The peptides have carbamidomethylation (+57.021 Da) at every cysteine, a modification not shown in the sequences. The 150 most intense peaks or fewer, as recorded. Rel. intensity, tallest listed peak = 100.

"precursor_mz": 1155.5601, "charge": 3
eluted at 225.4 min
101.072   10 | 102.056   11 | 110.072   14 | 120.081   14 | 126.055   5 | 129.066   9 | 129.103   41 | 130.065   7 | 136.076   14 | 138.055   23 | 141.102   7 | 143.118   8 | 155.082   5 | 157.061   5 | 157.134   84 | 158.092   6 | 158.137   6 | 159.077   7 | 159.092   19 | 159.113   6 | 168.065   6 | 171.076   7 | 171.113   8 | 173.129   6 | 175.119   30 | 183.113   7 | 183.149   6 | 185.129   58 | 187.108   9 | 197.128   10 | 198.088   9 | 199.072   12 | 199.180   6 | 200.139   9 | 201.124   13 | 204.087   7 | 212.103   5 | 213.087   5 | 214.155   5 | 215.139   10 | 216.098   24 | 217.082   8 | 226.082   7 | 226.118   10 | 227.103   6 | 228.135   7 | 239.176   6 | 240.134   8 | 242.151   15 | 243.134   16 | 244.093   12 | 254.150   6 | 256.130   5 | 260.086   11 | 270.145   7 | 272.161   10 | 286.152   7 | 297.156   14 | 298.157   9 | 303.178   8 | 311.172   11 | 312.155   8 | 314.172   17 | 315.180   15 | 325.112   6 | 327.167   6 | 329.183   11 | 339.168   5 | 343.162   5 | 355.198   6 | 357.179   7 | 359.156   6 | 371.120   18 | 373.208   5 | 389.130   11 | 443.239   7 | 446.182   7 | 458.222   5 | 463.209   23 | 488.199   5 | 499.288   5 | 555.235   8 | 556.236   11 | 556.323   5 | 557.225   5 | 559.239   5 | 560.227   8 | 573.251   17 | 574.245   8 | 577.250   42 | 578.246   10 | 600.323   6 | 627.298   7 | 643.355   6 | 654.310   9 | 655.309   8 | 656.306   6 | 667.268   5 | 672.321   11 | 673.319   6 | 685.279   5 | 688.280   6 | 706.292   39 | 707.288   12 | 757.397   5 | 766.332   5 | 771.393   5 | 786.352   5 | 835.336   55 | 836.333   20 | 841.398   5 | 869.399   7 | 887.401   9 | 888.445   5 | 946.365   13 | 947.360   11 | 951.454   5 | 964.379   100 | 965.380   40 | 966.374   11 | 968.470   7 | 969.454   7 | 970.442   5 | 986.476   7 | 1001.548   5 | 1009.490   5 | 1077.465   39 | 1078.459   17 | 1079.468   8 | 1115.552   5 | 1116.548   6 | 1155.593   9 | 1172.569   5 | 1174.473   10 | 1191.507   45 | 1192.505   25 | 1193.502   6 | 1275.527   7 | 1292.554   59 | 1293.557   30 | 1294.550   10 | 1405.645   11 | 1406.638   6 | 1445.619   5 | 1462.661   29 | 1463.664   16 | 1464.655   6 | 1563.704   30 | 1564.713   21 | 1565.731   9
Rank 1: ALESGDVNTVWKQLSSSVTGLTNIEEENCQR 99%
Modifications: only the fixed ones
Calculated monoisotopic mass: 3463.6525 Da
Bond coverage: 20 of 30
Residues the ladder does not order: A1-L2, S4-G5, N8-V10, K12-V18
Annotated peaks: Imm-Q 101.072, Imm-E 102.056, int GL-CO 143.118, a2+ 157.134, y1-NH3+ 158.092, a2+ 13C 158.137, int TG 159.077, Imm-W 159.092, int SV-CO 159.113, int GL 171.113, int TV-CO 173.129, y1+ 175.119, int TV-H2O 183.113, b2+ 185.129, int SV 187.108, int LT-H2O 197.128, int NT-H2O 198.088, int ES-H2O 199.072, int NI-CO 200.139, int TV 201.124, int QL-CO 214.155, int LT 215.139, int NT 216.098, int ES 217.082, int EN-H2O 226.082, int NI 228.135, int QL 242.151, int LE 243.134, int EN 244.093, int TGL-H2O 254.150, int SGD 260.086, int TGL 272.161, y2-NH3+ 286.152, y2+ 303.178, int QLS-H2O 311.172, b3+ 314.172, int WK 315.180, int QLS 329.183, int NIE-H2O 339.168, int NIE 357.179, int SGDV 359.156, int TGLT 373.208, int ESGD 389.130, int WKQ 443.239, y3-NH3+ 446.182, b5+ 458.222, y3+ 463.209, int WKQL 556.323, y4-H2O+ 559.239, y4-NH3+ 560.227, b6+ 573.251, y4+ 577.250, b7-H2O+ 654.310, b7+ 672.321, b7+ 13C 673.319, y5-H2O+ 688.280, y5+ 706.292, y6+ 835.336, y6+ 13C 836.333, b9-H2O+ 869.399, y7-H2O+ 946.365, y7-H2O+ 13C 947.360, y7+ 964.379, y7+ 13C 965.380, b10-H2O+ 968.470, b10-NH3+ 969.454, b10+ 986.476, y8+ 1077.465, y8+ 13C 1078.459, y8+ 13C2 1079.468, b11+ 1172.569, y9-NH3+ 1174.473, y9+ 1191.507, y9+ 13C 1192.505, y9+ 13C2 1193.502, y10-NH3+ 1275.527, y10+ 1292.554, y10+ 13C 1293.557, y10+ 13C2 1294.550, y11+ 1405.645, y11+ 13C 1406.638, y12+ 1462.661, y12+ 13C 1463.664, y12+ 13C2 1464.655, y13+ 1563.704, y13+ 13C 1564.713

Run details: Organism(s): Homo sapiens. Recorded for this sample: material: peripheral blood mononuclear cells; treatment: inflammatory stimulation; extract: cytoplasmic protein fraction; method: Q Exactive, shotgun LC-MS/MS. Proteins were digested with trypsin. MS2 fragmentation method: HCD.